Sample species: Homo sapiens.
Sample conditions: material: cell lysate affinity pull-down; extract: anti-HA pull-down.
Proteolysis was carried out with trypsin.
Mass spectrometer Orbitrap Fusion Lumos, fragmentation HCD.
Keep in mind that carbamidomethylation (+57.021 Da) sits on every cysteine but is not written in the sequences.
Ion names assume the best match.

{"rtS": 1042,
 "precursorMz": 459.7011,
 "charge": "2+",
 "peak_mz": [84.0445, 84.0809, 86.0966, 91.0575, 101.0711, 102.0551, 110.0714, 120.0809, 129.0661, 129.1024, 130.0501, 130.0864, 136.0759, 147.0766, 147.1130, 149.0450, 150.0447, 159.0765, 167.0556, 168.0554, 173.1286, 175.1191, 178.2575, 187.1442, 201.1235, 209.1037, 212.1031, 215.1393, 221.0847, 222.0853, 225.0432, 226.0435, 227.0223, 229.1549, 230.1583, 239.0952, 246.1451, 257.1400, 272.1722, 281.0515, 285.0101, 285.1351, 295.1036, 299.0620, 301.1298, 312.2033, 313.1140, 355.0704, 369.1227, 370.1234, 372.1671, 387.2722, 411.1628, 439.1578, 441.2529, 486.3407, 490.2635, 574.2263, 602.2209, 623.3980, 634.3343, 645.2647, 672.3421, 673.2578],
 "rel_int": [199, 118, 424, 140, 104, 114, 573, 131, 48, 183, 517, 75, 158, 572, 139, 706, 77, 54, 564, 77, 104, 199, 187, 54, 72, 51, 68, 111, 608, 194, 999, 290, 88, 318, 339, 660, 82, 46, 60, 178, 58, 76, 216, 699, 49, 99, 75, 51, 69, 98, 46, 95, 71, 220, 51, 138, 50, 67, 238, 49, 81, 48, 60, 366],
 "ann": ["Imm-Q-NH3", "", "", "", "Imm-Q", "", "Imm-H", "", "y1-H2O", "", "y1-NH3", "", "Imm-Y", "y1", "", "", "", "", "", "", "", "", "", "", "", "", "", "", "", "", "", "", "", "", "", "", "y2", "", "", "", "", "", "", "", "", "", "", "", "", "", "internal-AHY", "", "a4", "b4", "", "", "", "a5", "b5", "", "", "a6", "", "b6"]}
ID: DDAHYAVQ (confidence 0.95)
Chemical formula: C39H55N11O15; Calculated monoisotopic mass: 917.3879 Da; Intensity explained: 26%; Cleavages seen: 4 of 7; Peptide ends: one end was not made by the enzyme; Order taken from the database: D1-H4